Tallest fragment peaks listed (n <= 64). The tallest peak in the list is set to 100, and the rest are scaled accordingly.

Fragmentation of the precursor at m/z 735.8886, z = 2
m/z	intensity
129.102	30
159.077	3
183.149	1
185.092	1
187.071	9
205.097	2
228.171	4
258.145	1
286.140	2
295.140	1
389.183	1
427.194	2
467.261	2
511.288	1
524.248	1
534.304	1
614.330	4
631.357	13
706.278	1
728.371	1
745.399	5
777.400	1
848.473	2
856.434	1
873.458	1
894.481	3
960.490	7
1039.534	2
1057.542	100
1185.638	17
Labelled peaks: 159.077 is a2 | 185.092 is internal PS | 187.071 is b2 | 228.171 is internal VK | 258.145 is a3 | 286.140 is b3 | 427.194 is internal PSQN | 511.288 is b5 | 524.248 is internal PSQNP | 534.304 is y4 | 614.330 is y5-17 | 631.357 is y5 | 728.371 is y6-17 | 745.399 is y6 | 856.434 is y7-17 | 873.458 is y7 | 960.490 is y8 | 1039.534 is y9-18 | 1057.542 is y9 | 1185.638 is y10
Interpretation: DAVKPSQNPPRVY
P(correct): 0.99
Other contenders: -
Modified residues: none; Formula: C65H103N19O20; Precursor error: -0.0 ppm; Share of listed intensity explained: 80%; Backbone bonds with an ion: 8 of 12; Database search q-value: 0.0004; Protein: Putative thiosulfate sulfurtransferase mpst-1 (mpst-1, O17730); Protein positions: 292-304; Species: Caenorhabditis elegans; Precursor neutral mass: 1469.763 Da; Termini: one end was not made by the enzyme

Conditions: Biological source: Caenorhabditis elegans. Sample details: strain: syp-4::ha(ie29); gfp::cosa-1(meIs8); genotype: HA-tagged SYP-4, GFP-tagged COSA-1; material: meiotic nuclei from germline; time: young adult (48 hours after L1); medium: peptone-enriched nematode growth medium with E. coli OP50; treatment: bait: anti-HA antibody (SYP-4::HA); extract: anti-HA immunoprecipitation, in-gel digestion. For digestion, chymotrypsin was used.